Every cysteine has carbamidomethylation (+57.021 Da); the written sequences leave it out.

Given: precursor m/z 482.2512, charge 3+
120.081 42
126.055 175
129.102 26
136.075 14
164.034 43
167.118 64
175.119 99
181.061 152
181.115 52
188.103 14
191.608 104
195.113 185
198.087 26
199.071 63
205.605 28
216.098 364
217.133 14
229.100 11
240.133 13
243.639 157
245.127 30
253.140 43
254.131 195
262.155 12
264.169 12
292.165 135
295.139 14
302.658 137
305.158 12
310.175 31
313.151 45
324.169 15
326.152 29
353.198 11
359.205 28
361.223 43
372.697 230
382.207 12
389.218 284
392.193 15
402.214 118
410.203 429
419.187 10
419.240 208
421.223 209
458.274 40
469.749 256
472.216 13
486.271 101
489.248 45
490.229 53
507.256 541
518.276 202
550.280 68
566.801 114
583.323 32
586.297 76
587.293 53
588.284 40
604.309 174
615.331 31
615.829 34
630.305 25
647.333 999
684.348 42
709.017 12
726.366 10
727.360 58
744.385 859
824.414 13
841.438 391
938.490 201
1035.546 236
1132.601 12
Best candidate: SQPPPPPPPMPFR
Match confidence: 99%
Other possibilities: n/a
Modified residues: none; Formula: C68H101N17O16S; Explained intensity: 83%; From protein: ELL-associated factor 1 (EAF1, Q96JC9); Residues: 134-146; Organism: Homo sapiens
Fragment matches: 120.08 Imm-F | 167.12 internal PP-CO | 175.12 y1 | 188.10 a2 | 195.11 internal PP | 198.09 b2-H2O | 199.07 b2-NH3 | 216.10 b2 | 217.13 internal PF-CO | 229.10 internal PM | 245.13 internal PF | 292.17 internal PPP | 295.14 b3-H2O | 305.16 y2-NH3 | 313.15 b3 | 324.17 y5^2+ | 326.15 internal PPM | 372.70 y6^2+ | 382.21 a4 | 389.22 internal PPPP | 392.19 b4-H2O | 402.21 y3-NH3 | 410.20 b4 | 419.24 y3 | 421.22 y7^2+ | 469.75 y8^2+ | 486.27 internal PPPPP | 489.25 b5-H2O | 490.23 b5-NH3 | 507.26 b5 | 518.28 y9^2+ | 550.28 y4 | 566.80 y10^2+ | 583.32 internal PPPPPP | 586.30 b6-H2O | 604.31 b6 | 615.33 y11^2+ | 615.83 y11^2+ 13C | 630.31 y5-NH3 | 647.33 y5 | 727.36 y6-NH3 | 744.39 y6 | 824.41 y7-NH3 | 841.44 y7 | 938.49 y8 | 1035.55 y9 | 1132.60 y10

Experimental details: organism=Homo sapiens. Peptide fragmentation: HCD.